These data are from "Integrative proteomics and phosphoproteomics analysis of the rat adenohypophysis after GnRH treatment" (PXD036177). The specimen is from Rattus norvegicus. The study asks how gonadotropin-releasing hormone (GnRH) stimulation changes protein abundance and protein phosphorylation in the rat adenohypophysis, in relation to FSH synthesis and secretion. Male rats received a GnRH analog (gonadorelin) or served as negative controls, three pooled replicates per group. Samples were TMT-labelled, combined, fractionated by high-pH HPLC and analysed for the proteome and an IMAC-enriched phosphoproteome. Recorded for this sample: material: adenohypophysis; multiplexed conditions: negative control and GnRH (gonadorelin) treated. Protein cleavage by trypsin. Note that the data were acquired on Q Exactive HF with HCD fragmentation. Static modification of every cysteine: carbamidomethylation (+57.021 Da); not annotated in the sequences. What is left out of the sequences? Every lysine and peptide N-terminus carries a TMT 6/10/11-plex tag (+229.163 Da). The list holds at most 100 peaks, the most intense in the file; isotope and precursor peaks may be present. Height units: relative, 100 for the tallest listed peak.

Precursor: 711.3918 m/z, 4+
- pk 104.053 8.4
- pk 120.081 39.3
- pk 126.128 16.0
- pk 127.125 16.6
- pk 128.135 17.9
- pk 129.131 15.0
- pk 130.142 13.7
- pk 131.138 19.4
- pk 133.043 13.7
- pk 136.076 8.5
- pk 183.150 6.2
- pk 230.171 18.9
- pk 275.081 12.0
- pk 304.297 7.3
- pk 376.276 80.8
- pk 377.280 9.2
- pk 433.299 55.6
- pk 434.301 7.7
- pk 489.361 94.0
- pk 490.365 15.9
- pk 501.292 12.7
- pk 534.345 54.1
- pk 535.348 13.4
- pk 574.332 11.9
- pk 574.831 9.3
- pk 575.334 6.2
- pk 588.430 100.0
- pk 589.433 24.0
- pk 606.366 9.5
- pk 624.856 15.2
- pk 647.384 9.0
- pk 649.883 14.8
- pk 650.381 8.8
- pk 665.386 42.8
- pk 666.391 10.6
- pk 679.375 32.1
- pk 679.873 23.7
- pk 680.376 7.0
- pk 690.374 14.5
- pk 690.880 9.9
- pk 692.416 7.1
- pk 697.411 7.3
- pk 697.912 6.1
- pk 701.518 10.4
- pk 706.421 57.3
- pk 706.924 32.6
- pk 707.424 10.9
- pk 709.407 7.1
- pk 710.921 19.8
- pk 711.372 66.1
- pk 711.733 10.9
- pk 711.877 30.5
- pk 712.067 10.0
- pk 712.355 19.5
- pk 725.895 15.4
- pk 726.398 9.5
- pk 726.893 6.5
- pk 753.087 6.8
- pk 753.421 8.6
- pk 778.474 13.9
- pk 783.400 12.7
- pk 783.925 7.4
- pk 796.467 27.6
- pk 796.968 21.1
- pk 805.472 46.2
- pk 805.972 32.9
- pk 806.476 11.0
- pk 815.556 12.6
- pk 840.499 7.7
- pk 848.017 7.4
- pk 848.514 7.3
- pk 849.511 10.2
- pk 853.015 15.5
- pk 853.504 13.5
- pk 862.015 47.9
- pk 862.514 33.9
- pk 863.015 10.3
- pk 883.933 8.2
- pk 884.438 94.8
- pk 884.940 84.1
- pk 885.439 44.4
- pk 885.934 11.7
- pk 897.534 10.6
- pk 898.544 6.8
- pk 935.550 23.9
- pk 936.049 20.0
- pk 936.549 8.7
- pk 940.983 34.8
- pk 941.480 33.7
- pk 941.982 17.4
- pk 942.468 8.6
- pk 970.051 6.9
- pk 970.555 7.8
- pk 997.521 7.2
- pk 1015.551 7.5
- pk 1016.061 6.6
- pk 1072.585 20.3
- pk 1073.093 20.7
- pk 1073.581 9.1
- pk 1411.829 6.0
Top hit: KADCTITMADSDLLALMTGK
Probability correct: 0.99
Modified residues: only the fixed ones
Elemental formula: C113[13C]12H215N26[15N]3O38S3
Calculated mass: 2841.5259 Da
Error: +4.3 ppm
Cleavages seen: 13 of 19
Stretches of unproven order: K1-I6, S11-D12
Identified fragments: 376.28 [y1] | 433.30 [y2] | 534.35 [y3] | 665.39 [y4] | 778.47 [y5] | 849.51 [y6] | 574.33 [b6(2+)] | 624.86 [b7(2+)] | 690.37 [b8(2+)] | 725.90 [b9(2+)] | 783.40 [b10(2+)] | 884.44 [b12(2+)] | 940.98 [b13(2+)] | 997.52 [b14(2+)] | 647.38 [y4-H2O] | 104.05 [immonium M] | 133.04 [immonium C(cam)] | 230.17 [whole tag] | 126.13 [reporter ion] | 127.13 [reporter ion] | 128.14 [reporter ion] | 129.13 [reporter ion] | 130.14 [reporter ion] | 131.14 [reporter ion] | 377.28 [y1 isotope] | 434.30 [y2 isotope] | 535.35 [y3 isotope] | 574.83 [b6(2+) isotope] | 575.33 [b6(2+) 2nd isotope] | 666.39 [y4 isotope] | 690.88 [b8(2+) isotope] | 726.40 [b9(2+) isotope] | 726.89 [b9(2+) 2nd isotope] | 884.94 [b12(2+) isotope] | 885.44 [b12(2+) 2nd isotope] | 885.93 [b12(2+) 3rd isotope] | 941.48 [b13(2+) isotope] | 941.98 [b13(2+) 2nd isotope]
Likely co-fragmented peptide: NEGNKPLSLPTIFCNIVLK [z=4] - 489.36 [y2] | 588.43 [y3] | 701.52 [y4] | 815.56 [y5] | 1411.83 [b9]